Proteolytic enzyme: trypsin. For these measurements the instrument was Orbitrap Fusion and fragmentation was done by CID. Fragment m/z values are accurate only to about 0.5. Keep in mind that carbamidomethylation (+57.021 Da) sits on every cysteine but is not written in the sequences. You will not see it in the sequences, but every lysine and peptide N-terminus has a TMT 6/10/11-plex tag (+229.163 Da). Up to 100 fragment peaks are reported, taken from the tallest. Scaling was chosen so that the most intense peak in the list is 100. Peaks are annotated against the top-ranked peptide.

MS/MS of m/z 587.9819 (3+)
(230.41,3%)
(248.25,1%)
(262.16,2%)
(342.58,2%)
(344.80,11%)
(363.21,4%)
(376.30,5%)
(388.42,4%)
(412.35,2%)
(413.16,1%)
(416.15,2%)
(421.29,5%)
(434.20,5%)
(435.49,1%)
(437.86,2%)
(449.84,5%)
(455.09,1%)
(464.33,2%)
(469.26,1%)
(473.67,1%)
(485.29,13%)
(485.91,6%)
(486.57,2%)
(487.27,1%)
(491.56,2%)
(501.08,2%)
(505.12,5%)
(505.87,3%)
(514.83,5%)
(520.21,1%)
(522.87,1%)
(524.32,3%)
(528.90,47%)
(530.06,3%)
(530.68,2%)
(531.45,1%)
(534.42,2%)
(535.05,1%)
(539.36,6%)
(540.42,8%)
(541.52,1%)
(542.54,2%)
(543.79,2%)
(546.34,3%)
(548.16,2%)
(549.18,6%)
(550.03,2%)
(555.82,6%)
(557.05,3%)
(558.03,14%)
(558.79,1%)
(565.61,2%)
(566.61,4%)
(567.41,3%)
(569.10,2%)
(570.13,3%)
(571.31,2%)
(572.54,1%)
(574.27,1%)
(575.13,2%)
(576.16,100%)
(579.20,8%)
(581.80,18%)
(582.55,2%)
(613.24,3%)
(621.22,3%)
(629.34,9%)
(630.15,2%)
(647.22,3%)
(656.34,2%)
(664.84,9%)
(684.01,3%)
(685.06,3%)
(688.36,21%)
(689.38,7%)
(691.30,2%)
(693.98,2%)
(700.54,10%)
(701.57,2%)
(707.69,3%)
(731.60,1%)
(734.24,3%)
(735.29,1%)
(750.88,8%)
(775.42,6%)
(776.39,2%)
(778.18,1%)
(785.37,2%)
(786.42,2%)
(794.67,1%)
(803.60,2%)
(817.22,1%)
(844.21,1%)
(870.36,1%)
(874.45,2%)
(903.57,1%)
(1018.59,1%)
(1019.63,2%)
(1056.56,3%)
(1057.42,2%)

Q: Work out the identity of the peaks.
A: y2 = 262.16, y3 = 363.21, y4 = 434.20, y5 = 505.12, y6 = 576.16, y7 = 647.22, y8 = 734.24, y13++ = 575.13, b4 = 613.24, b12++ = 629.34, b13++ = 664.84, b14++ = 700.54, b15++ = 750.88, b10++ or y6-H2O = 558.03, precursor-H2O+++ = 581.80, y8 isotope = 735.29

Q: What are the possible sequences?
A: LQAAAGEGTSAAAATSR
Conf.: 99%

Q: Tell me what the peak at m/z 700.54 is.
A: The signal at m/z 700.54 corresponds to b14++, namely the first 14 residues (LQAAAGEGTSAAAA), charge 2+.

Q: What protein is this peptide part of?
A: Linear gramicidin synthase subunit C (PAPYR_2616, A0ABQ8UQN4), residues 10722 to 10738.

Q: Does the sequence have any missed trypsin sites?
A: No site was missed.

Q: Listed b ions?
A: b4, b12, b13, b14 and b15.